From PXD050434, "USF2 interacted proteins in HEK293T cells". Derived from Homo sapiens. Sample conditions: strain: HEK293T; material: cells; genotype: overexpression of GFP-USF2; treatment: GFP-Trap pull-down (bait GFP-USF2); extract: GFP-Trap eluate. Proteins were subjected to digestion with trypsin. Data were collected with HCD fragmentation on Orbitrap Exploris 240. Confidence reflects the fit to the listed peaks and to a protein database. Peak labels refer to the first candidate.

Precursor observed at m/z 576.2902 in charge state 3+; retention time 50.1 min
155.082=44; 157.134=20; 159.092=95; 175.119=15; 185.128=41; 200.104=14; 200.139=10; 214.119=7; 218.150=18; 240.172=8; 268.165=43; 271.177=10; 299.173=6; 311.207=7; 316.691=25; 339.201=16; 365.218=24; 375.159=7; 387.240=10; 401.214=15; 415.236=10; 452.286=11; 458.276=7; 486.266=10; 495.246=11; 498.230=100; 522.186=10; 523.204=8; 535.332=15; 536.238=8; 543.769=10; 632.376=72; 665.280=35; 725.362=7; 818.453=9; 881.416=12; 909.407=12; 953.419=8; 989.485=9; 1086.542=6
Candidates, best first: none found
Observed mass: 1725.849 Da